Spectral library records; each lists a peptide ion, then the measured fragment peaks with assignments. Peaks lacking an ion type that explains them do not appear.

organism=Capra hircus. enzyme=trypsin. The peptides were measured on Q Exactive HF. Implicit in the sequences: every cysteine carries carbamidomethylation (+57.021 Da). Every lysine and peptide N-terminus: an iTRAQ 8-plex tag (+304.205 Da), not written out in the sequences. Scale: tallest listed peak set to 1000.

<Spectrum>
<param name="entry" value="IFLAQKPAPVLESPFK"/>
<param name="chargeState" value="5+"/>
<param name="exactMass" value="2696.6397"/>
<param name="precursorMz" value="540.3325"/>
<moz>101.071 102.055 266.149 348.222 365.216 418.291 439.250 451.314 537.367 565.361 598.382 607.343 655.425 678.447 695.438 877.544</moz>
<int>185 191 181 278 167 883 95 987 127 1000 364 124 378 429 485 128</int>
<label>"immonium Q" "immonium E" "int. PAP" "y3 2+" "int. PAPV" "b1" "int. PVLE" "y1" "a2" "b2" "y2" "int. PAPVLE" "b6 2+" "b3" "y3" "b5"</label>
</Spectrum>
Reliability: 0.99

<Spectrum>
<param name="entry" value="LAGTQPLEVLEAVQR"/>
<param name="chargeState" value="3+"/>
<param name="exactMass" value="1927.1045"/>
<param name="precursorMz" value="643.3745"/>
<moz>101.071 102.055 112.088 129.066 141.065 158.093 159.077 171.112 175.120 183.149 211.145 243.135 286.151 303.179 305.210 314.173 340.188 342.204 390.297 402.245 418.293 461.330 473.284 489.327 546.354 584.311 602.325 619.402 629.390 647.393 715.408 747.460 757.454 775.456 814.473 925.523 943.521 1056.596 1114.658 1153.658</moz>
<int>319 86 55 91 89 144 69 124 348 715 361 219 180 99 213 130 414 91 97 147 1000 77 499 399 369 66 536 103 302 273 558 105 107 947 401 95 522 171 95 251</int>
<label>"immonium Q" "immonium E" "immonium R-NH3" "int. AG" "int. GT-H2O" "y1-NH3" "int. GT" "int. AV" "y1" "int. PL-CO" "int. PL" "int. LE" "y2-NH3" "y2" "cleaved tag" "int. LEA" "int. PLE" "int. LEV" "a1" "y3" "b1" "a2" "y4" "b2" "b3" "y5-H2O" "y5" "a4" "b4-H2O" "b4" "y6" "a5" "b5-H2O" "b5" "y7" "y8-H2O" "y8" "y9" "b8" "y10"</label>
</Spectrum>
Reliability: 0.99

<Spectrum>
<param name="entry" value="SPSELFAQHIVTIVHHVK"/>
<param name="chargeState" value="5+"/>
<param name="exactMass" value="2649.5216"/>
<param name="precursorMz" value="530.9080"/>
<moz>101.071 102.055 110.071 296.125 296.198 314.135 314.207 337.162 344.225 364.249 392.240 412.755 451.316 496.310 550.384 558.314 576.325 618.891 675.427 687.453 705.365 743.958 744.460 824.501 843.505 923.570 1236.761</moz>
<int>69 130 1000 47 65 38 32 93 151 31 431 93 459 29 268 41 47 77 60 161 131 46 51 89 40 39 55</int>
<label>"immonium Q" "immonium E" "immonium H" "int. PSE-H2O" "int. IVT-H2O" "int. PSE" "int. IVT" "int. AQH" "y3 2+" "a1" "b1" "y4 2+" "y1" "y10 3+" "y2" "b3-H2O" "b3" "y8 2+" "y9 2+" "y3" "b4" "y10 2+" "y10 2+ isotope" "y4" "y12 2+" "y5" "y8"</label>
</Spectrum>
Reliability: 0.99

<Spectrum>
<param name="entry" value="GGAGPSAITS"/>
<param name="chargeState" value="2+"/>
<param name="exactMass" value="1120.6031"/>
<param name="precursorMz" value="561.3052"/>
<moz>106.050 155.082 187.144 189.087 207.098 215.140 305.208 362.230 419.251 462.292 490.287 547.310 644.366 703.399 713.384 731.395 774.441 784.418 802.430</moz>
<int>100 39 45 268 507 157 53 228 242 192 674 1000 48 198 707 495 480 267 645</int>
<label>"y1" "int. GP" "int. IT-CO" "y2-H2O" "y2" "int. IT" "cleaved tag" "b1" "b2" "a3" "b3" "b4" "b5" "a6" "b6-H2O" "b6" "a7" "b7-H2O" "b7"</label>
</Spectrum>
Reliability: 0.99